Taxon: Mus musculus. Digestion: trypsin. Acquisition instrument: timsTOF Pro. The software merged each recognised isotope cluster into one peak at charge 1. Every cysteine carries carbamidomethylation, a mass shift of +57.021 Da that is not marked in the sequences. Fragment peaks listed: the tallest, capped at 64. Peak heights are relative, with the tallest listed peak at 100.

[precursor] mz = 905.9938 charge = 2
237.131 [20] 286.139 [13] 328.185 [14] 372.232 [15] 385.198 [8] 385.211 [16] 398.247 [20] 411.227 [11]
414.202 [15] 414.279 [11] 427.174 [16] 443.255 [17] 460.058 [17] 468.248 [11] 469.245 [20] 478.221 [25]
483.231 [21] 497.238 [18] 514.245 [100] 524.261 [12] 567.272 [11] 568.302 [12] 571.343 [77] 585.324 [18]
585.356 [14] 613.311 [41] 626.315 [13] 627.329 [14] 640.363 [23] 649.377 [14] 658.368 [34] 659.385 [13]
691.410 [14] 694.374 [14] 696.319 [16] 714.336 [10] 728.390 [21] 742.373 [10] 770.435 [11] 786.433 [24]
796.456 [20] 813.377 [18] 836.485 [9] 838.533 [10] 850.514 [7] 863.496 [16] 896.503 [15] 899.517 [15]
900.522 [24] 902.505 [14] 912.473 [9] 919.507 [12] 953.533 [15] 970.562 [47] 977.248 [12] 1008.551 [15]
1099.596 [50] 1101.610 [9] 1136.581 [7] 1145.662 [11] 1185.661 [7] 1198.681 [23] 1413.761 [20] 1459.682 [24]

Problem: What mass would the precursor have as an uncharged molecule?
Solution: Multiplying (m/z − 1.00728) by 2 gives a neutral mass of 1809.973 Da.

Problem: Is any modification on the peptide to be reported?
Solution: No, none.

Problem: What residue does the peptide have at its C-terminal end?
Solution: Residue: lysine (K).

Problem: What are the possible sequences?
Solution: DGLLDVVEALQSPLVDK [very strong, 99%]

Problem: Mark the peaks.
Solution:
- y5, 571.343
- y6, 658.368
- y7, 786.433
- y8, 899.517
- y9, 970.562
- y10, 1099.596
- y11, 1198.681
- y12^2, 649.377
- b3, 286.139
- b5, 514.245
- b6, 613.311
- b9, 912.473
- y6-18, 640.363
- y9-17, 953.533
- b7-18, 694.374
- b11-17, 1136.581
- a6, 585.324
- int. LDV, 328.185

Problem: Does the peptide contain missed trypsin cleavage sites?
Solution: Zero.

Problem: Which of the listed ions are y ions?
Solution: y5, y6, y7, y8, y9, y10, y11 and y12.